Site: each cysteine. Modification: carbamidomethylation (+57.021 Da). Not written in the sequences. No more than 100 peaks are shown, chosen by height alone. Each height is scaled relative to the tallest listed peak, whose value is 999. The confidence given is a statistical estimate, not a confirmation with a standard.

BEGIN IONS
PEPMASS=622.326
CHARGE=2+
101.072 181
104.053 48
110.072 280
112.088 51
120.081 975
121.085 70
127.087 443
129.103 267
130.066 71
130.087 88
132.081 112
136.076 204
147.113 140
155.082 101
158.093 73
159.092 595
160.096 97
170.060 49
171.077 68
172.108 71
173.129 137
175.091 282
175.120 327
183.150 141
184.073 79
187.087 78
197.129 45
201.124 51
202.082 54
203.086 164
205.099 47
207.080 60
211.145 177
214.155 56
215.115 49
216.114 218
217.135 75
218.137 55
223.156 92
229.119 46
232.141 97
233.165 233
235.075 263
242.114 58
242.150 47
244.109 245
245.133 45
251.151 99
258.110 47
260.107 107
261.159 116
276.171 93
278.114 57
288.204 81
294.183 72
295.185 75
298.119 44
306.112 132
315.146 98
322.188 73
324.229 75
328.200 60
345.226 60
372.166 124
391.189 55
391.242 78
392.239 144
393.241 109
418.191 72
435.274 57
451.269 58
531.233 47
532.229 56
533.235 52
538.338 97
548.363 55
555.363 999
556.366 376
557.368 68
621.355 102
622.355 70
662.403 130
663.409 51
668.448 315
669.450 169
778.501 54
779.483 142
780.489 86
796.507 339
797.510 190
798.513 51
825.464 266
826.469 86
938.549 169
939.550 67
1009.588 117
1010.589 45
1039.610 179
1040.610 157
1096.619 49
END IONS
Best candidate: M[Oxidation]SALYNLIFR
Estimated confidence: 99%
Modifications: oxidation on M1
Explained intensity: 26%
Backbone bonds with an ion: 9 of 9
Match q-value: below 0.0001
From protein: Cytochrome b-c1 complex subunit 9, mitochondrial (qcr9, Q7SGT7)
Observed mass: 1242.637 Da
Stretches of unproven order: none
Explained peaks: 104.053 -> imm(M); 112.088 -> imm(R-NH3); 120.081 -> imm(F); 121.085 -> imm(F) isotope; 136.076 -> imm(Y); 158.093 -> y1-NH3+; 171.077 -> b2-CH4SO+; 175.120 -> y1+; 207.080 -> a2+; 235.075 -> b2+; 242.114 -> b3-CH4SO+; 278.114 -> a3+; 306.112 -> b3+; 322.188 -> y2+; 435.274 -> y3+; 548.363 -> y4+; 662.403 -> y5+; 663.409 -> y5+ isotope; 825.464 -> y6+; 826.469 -> y6+ isotope; 938.549 -> y7+; 939.550 -> y7+ isotope; 1009.588 -> y8+; 1010.589 -> y8+ isotope; 1096.619 -> y9+

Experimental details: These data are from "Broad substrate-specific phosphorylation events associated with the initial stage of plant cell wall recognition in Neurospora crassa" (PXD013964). Taxonomy: Neurospora crassa. Conditions of this sample: strain: FGSC 2489; genotype: wild type; medium: Vogel's salts, pre-grown on 2% sucrose; treatment: cellobiose; dose: 0.5%; time: 2 minute. For digestion, trypsin was used. Source instrument: Q Exactive.